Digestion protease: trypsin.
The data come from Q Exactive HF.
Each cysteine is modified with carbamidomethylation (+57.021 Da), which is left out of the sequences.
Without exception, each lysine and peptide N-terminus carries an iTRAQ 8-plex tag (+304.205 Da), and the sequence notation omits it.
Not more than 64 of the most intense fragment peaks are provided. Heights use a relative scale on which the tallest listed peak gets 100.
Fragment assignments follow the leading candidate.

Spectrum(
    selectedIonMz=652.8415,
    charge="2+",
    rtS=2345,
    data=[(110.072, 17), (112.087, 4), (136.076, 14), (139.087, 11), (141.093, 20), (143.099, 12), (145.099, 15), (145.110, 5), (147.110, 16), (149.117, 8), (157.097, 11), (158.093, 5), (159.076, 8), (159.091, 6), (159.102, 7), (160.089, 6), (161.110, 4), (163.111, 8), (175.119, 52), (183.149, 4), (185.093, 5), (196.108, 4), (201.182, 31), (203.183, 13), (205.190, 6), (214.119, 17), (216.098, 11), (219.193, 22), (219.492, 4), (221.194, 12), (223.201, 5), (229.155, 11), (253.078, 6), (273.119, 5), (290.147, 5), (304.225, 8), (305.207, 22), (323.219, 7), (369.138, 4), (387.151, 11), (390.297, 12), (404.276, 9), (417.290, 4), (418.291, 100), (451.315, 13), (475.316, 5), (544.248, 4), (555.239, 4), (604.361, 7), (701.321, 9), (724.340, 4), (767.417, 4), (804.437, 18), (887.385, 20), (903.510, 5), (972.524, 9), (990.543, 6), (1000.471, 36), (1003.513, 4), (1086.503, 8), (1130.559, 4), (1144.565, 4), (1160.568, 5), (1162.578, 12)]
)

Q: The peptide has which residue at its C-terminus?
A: Arginine, symbol R.

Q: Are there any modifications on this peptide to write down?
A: Modifications to report: none.

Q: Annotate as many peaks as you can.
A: 175.119 [y1] | 290.147 [y2] | 701.321 [y5] | 887.385 [y7] | 418.291 [b1] | 475.316 [b2] | 604.361 [b3] | 767.417 [b4] | 1130.559 [b7] | 158.093 [y1-NH3] | 273.119 [y2-NH3] | 390.297 [a1] | 112.087 [imm(R-NH3)] | 136.076 [imm(Y)]

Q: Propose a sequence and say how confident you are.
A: LGEYTFDR (firm, 99%)

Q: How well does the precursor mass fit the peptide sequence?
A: Computed m/z 652.8430, giving -2.4 ppm error.

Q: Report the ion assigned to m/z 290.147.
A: The identity of the m/z 290.147 peak is y2: the last 2 residues (DR), charge 1+.